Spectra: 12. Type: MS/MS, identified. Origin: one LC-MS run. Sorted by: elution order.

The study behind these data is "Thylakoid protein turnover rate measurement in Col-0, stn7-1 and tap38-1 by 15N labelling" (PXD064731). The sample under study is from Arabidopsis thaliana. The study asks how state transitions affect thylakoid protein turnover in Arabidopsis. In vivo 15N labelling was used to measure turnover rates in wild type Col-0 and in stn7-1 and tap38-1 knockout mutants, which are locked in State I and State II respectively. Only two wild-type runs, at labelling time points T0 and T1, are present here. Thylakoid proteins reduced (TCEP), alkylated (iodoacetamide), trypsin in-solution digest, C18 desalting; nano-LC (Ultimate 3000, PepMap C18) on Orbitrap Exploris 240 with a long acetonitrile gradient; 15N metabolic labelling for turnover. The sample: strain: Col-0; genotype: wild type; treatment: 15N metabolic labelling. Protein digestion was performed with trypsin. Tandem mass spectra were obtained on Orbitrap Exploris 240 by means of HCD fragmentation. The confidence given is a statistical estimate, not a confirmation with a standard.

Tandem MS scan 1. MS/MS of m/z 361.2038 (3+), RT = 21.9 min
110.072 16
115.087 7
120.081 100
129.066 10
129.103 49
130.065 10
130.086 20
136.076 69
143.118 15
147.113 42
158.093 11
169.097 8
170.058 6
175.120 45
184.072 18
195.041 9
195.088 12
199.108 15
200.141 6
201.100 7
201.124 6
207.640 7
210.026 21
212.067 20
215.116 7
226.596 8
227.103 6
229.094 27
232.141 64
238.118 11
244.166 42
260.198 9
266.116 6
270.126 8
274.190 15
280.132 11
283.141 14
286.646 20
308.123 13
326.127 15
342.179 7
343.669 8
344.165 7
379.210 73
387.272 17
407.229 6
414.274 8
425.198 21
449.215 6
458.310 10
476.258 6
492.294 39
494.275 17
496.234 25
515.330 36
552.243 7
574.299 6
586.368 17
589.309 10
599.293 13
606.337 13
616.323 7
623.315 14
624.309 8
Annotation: {"175.120": "y1", "274.190": "y2", "387.272": "y3", "458.310": "y4", "515.330": "y5", "586.368": "y6", "195.088": "b2", "326.127": "b3", "425.198": "b4", "496.234": "b5", "158.093": "y1-NH3", "308.123": "b3-H2O", "110.072": "H immonium"}
Best candidate: HGMVAAGALVR
How sure: 0.99
Not ruled out: -
Intensity explained: 21%
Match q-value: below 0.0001
Precursor neutral mass: 1080.590 Da

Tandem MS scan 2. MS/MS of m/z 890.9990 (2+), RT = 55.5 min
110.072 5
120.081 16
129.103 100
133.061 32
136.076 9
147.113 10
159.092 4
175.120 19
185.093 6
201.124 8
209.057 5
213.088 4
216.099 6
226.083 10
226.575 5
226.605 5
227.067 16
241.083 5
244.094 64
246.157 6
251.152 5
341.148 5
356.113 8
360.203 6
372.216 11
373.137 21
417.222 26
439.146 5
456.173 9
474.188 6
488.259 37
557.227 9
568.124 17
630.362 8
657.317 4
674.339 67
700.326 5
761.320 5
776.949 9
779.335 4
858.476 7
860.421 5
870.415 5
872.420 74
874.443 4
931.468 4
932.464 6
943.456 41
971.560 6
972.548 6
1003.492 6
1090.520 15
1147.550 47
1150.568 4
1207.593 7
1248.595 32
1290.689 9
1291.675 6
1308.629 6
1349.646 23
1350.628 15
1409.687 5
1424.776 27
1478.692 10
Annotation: {"147.113": "y1", "630.362": "y6", "858.476": "y8", "971.560": "y9", "1424.776": "y13", "776.949": "y14^2", "129.103": "y1-H2O", "201.124": "a2"}
Best candidate: DLKPENLLLDAQGNLK
How sure: 0.90
Not ruled out: -
Intensity explained: 18%
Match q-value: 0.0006
Precursor neutral mass: 1779.983 Da

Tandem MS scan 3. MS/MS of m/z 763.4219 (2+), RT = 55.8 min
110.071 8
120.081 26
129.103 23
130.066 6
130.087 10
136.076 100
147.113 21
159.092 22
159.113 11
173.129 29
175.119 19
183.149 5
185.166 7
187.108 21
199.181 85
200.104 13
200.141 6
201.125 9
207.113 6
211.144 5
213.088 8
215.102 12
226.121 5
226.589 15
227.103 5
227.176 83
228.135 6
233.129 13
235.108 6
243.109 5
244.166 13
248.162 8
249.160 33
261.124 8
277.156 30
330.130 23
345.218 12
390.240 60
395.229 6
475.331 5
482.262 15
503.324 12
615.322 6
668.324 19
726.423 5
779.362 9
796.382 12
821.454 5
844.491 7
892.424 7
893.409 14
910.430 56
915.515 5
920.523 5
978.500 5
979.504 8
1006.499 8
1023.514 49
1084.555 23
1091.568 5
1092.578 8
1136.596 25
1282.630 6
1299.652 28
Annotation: {"147.113": "y1", "248.162": "y2", "395.229": "y3", "482.262": "y4", "668.324": "y6", "796.382": "y7", "910.430": "y8", "1023.514": "y9", "1136.596": "y10", "1299.652": "y11", "227.176": "b2", "390.240": "b3", "503.324": "b4", "129.103": "y1-H2O", "130.087": "y1-NH3", "779.362": "y7-NH3", "892.424": "y8-H2O", "893.409": "y8-NH3", "1282.630": "y11-NH3", "199.181": "a2", "475.331": "a4", "200.141": "internal LN-CO", "207.113": "internal SF-CO", "228.135": "internal LN", "235.108": "internal SF", "243.109": "internal NQ", "249.160": "internal LY-CO", "277.156": "internal LY", "120.081": "F immonium", "136.076": "Y immonium"}
Best candidate: LLYLLNQGESFTK
How sure: 0.99
Not ruled out: -
Intensity explained: 68%
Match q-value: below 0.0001
Precursor neutral mass: 1524.829 Da

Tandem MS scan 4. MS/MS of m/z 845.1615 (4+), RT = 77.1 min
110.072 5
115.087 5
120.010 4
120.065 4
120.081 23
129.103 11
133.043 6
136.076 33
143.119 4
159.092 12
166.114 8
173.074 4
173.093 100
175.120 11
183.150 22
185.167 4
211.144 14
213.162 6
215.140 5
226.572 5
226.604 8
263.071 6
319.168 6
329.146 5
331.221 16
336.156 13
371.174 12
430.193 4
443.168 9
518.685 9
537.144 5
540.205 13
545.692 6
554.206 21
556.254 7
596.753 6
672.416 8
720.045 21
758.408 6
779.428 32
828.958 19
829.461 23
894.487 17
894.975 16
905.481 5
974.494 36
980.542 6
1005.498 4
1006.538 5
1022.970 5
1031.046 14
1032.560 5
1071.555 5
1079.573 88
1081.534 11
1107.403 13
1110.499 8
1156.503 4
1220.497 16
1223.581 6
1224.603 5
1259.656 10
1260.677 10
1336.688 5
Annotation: {"175.120": "y1", "331.221": "y2", "166.114": "y2^2", "672.416": "y5", "779.428": "y13^2", "828.958": "y14^2", "894.487": "y15^2", "974.494": "y16^2", "1031.046": "y17^2", "1079.573": "y18^2", "720.045": "y18^3", "263.071": "b2", "537.144": "b4", "518.685": "b9^2", "1107.403": "b10", "554.206": "b10^2", "1220.497": "b11", "545.692": "b10-NH3^2", "183.150": "internal IP-CO", "211.144": "internal IP", "371.174": "internal PLC[Carbamidomethyl]", "556.254": "internal PC[Carbamidomethyl]GGAI", "120.081": "F immonium", "133.043": "C(cam) immonium", "829.461": "y14^2 13C"}
Best candidate: M[Oxidation]DNC[Carbamidomethyl]KPC[Carbamidomethyl]GGAIPLC[Carbamidomethyl]MVGEFNLPLDIIDRR
How sure: 0.90
Not ruled out: -
Intensity explained: 54%
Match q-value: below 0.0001
Precursor neutral mass: 3376.617 Da

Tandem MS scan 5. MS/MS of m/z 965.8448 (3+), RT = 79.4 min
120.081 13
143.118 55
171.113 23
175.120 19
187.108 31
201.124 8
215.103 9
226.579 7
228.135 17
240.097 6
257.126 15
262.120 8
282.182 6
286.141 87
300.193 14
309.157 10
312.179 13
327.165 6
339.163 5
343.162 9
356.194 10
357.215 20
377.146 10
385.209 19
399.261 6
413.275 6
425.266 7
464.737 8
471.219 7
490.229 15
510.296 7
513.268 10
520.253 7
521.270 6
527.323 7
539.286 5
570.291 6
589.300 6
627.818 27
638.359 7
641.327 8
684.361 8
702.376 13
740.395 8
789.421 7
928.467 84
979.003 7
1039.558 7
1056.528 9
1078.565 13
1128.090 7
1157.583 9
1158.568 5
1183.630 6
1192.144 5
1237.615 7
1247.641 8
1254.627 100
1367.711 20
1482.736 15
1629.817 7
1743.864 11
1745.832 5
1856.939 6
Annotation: {"175.120": "y1", "312.179": "y2", "425.266": "y3", "702.376": "y5", "928.467": "y7", "464.737": "y7^2", "1056.528": "y8", "1157.583": "y9", "1254.627": "y10", "627.818": "y10^2", "1367.711": "y11", "684.361": "y11^2", "1482.736": "y12", "1629.817": "y13", "1743.864": "y14", "1856.939": "y15", "1078.565": "y18^2", "1128.090": "y19^2", "171.113": "b2", "286.141": "b3", "385.209": "b4", "513.268": "b5", "641.327": "b6", "740.395": "b7", "520.253": "y8-NH3^2", "570.291": "y9-H2O^2", "1237.615": "y10-NH3", "1183.630": "y20-NH3^2", "1247.641": "y21-NH3^2", "143.118": "a2", "357.215": "a4", "187.108": "internal VS", "201.124": "internal SL", "215.103": "internal DV", "228.135": "internal VQ", "257.126": "internal QQ", "262.120": "internal NF", "282.182": "internal VSL-H2O", "300.193": "internal VSL", "343.162": "internal DVQ", "356.194": "internal VQQ", "377.146": "internal NFD", "399.261": "internal VSLV", "413.275": "internal SLVI", "471.219": "internal DVQQ", "490.229": "internal INFD", "120.081": "F immonium"}
Best candidate: GIDVQQVSLVINFDLPTQPENYLHR
How sure: 0.99
Not ruled out: -
Intensity explained: 88%
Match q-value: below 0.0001
Precursor neutral mass: 2894.513 Da

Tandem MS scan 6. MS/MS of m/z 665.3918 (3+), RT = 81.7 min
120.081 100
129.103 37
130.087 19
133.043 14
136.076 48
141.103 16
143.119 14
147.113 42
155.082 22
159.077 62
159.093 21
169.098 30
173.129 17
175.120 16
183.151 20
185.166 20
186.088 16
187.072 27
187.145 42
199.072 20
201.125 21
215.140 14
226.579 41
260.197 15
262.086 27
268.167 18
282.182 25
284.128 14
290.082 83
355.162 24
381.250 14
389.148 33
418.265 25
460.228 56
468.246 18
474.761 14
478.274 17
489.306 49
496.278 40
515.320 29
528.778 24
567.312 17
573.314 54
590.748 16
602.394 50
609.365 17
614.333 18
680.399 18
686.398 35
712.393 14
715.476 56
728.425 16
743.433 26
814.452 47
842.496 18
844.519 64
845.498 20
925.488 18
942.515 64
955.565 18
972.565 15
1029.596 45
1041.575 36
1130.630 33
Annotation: {"147.113": "y1", "418.265": "y4", "515.320": "y5", "743.433": "y7", "842.496": "y8", "955.565": "y9", "201.125": "b2", "129.103": "y1-H2O", "130.087": "y1-NH3", "845.498": "y16-NH3^2", "173.129": "a2"}
Best candidate: ISSPNVLNITLVDLPGITK
How sure: 0.90
Not ruled out: -
Intensity explained: 14%
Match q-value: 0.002
Precursor neutral mass: 1993.154 Da

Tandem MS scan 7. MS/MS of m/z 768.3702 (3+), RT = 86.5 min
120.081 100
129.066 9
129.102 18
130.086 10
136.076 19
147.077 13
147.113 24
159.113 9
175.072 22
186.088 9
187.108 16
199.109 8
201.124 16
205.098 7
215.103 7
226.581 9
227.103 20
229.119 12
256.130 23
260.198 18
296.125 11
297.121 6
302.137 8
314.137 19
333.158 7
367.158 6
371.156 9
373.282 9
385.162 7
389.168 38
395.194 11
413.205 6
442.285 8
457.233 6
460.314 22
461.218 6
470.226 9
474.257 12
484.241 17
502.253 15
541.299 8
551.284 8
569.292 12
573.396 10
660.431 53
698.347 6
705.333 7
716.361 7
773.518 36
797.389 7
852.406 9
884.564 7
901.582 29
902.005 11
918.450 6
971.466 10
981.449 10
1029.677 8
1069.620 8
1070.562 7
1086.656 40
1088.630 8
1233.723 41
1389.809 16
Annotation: {"705.333": "y6", "852.406": "y7", "981.449": "y8", "129.066": "b2", "716.361": "b9", "971.466": "y18-H2O^2", "698.347": "b9-H2O", "186.088": "internal GAG", "120.081": "F immonium", "136.076": "Y immonium"}
Best candidate: AGAGSATLSMAYAAVEFADAC[Carbamidomethyl]LR
How sure: 0.90
Not ruled out: -
Intensity explained: 19%
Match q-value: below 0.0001
Precursor neutral mass: 2302.089 Da
Likely interfering peptide: SSVDLPESVGVFGQQISLSLLK (3+, m/z 768.42): y1 147.113, b2 175.072, y2 260.198, y3 373.282, b4 389.168, y4 460.314, b5 502.253, y5 573.396, y6 660.431, y7 773.518, y10 1086.656, y11 1233.723, y13 1389.809

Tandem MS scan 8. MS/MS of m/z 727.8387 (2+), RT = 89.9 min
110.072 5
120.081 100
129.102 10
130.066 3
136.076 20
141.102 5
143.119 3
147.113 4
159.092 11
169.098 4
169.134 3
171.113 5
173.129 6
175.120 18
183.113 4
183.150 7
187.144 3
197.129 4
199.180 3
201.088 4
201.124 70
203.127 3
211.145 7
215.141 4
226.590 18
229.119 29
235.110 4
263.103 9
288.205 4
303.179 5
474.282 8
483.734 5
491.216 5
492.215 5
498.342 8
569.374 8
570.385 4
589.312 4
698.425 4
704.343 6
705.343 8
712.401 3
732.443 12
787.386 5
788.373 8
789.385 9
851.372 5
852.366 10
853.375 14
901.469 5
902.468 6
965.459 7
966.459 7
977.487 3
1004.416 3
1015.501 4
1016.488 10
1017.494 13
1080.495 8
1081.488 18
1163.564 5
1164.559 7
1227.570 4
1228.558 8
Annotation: {"175.120": "y1", "288.205": "y2", "474.282": "y3", "589.312": "y4", "704.343": "y5", "851.372": "y6", "229.119": "b2", "491.216": "b4", "201.124": "a2", "235.110": "internal FD-CO", "263.103": "internal FD", "120.081": "F immonium", "159.092": "W immonium"}
Best candidate: DLFDIM[Oxidation]DDWLR
How sure: 0.99
Not ruled out: -
Intensity explained: 45%
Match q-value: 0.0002
Precursor neutral mass: 1453.663 Da

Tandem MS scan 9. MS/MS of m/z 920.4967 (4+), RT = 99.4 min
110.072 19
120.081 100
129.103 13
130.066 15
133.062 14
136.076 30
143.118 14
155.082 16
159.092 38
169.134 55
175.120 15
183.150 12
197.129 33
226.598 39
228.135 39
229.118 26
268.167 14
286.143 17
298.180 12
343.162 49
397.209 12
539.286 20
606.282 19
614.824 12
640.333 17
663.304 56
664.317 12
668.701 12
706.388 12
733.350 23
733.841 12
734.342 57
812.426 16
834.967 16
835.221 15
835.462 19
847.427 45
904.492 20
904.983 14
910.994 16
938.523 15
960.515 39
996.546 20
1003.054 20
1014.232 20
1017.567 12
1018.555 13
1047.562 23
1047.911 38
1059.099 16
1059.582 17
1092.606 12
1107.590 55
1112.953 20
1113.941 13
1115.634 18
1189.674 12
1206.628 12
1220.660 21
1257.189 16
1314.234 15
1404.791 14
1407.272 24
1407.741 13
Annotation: {"175.120": "y1", "606.282": "y4", "663.304": "y5", "734.342": "y6", "847.427": "y7", "960.515": "y8", "1107.590": "y9", "1220.660": "y10", "1404.791": "y12", "1092.606": "y19^2", "1257.189": "y22^2", "1047.562": "y28^3", "1112.953": "y30^3", "228.135": "b3", "343.162": "b4", "539.286": "b6", "640.333": "b7", "226.598": "y3-NH3^2", "169.134": "internal PV-CO", "197.129": "internal PV", "229.118": "internal LD", "286.143": "internal GLD", "298.180": "internal PVT", "110.072": "H immonium", "120.081": "F immonium", "136.076": "Y immonium", "159.092": "W immonium"}
Best candidate: GGLDPVTGGLWLTDIAHHHLAIAILFLIAGHMYR
How sure: 0.90
Not ruled out: -
Intensity explained: 60%
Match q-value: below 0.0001
Precursor neutral mass: 3677.958 Da

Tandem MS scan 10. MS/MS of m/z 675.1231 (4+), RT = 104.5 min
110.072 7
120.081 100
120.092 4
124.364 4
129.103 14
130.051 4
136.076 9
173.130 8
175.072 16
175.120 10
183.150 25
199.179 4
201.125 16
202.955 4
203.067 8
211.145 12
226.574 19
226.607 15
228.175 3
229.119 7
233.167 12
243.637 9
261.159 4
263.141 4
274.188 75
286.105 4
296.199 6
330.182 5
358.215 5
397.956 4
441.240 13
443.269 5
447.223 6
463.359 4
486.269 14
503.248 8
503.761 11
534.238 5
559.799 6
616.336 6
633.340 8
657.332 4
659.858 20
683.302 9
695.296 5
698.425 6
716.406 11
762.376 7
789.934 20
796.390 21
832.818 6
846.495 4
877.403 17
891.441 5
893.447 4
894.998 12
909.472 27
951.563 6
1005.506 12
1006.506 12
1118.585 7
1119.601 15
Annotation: {"175.120": "y1", "274.188": "y2", "486.269": "y4", "243.637": "y4^2", "633.340": "y5", "762.376": "y6", "877.403": "y7", "1005.506": "y8", "503.248": "y8^2", "1118.585": "y9", "559.799": "y9^2", "616.336": "y10^2", "659.858": "y11^2", "716.406": "y12^2", "789.934": "y13^2", "894.998": "y15^2", "203.067": "b2", "683.302": "b6", "796.390": "b7", "909.472": "b8", "1006.506": "b9", "503.761": "b9^2", "1119.601": "b10", "286.105": "b3-H2O", "175.072": "a2", "173.130": "internal LS-CO", "183.150": "internal LP-CO", "201.125": "internal LS", "211.145": "internal LP", "233.167": "internal IF-CO", "261.159": "internal IF", "358.215": "internal PIF", "110.072": "H immonium", "120.081": "F immonium"}
Best candidate: DSTIEHLLPIFLSLLKDEFPDVR
How sure: 0.99
Not ruled out: -
Intensity explained: 76%
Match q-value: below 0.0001
Precursor neutral mass: 2696.463 Da

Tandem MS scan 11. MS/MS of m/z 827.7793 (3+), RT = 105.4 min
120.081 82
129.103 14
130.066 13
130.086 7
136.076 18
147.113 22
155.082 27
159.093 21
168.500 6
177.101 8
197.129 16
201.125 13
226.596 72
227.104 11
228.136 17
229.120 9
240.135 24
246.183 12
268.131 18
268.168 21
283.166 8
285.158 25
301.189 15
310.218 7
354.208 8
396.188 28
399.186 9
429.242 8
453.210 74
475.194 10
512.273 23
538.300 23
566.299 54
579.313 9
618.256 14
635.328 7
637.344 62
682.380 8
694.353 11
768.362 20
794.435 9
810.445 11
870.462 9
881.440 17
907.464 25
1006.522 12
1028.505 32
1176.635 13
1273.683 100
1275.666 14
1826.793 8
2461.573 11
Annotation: {"147.113": "y1", "246.183": "y2", "579.313": "y5", "694.353": "y6", "907.464": "y8", "1006.522": "y9", "1176.635": "y11", "1273.683": "y12", "637.344": "y12^2", "268.131": "b3", "396.188": "b4", "453.210": "b5", "566.299": "b6", "768.362": "b8", "881.440": "b9", "129.103": "y1-H2O", "130.086": "y1-NH3", "240.135": "a3", "538.300": "a6", "155.082": "internal PG", "201.125": "internal IS", "228.136": "internal VQ", "229.120": "internal DI", "268.168": "internal IPG", "285.158": "internal GVQ", "120.081": "F immonium"}
Best candidate: [Gln->pyro-Glu]-QGVQGISDIITIPGLVNVDFADVK
How sure: 0.99
Not ruled out: -
Intensity explained: 66%
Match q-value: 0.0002
Precursor neutral mass: 2480.316 Da

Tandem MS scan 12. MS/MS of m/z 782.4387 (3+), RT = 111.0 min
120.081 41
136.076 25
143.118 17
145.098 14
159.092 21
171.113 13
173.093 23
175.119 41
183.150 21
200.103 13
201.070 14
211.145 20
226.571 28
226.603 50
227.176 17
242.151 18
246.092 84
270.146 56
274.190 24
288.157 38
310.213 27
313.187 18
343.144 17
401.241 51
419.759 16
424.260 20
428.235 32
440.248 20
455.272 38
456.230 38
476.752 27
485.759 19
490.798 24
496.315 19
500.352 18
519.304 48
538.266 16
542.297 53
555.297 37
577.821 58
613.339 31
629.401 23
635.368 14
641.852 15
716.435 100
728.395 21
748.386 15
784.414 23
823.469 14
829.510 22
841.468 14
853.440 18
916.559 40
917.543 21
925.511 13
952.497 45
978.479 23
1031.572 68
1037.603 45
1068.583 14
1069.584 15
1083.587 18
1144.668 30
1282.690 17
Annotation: {"175.119": "y1", "274.190": "y2", "500.352": "y4", "629.401": "y5", "716.435": "y6", "829.510": "y7", "916.559": "y8", "1031.572": "y9", "1144.668": "y10", "288.157": "b3", "401.241": "b4", "270.146": "b3-H2O", "496.315": "b5-H2O"}
Best candidate: SSILILDEATSALDSLSELLVR
How sure: 0.99
Not ruled out: -
Intensity explained: 29%
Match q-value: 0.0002
Precursor neutral mass: 2344.294 Da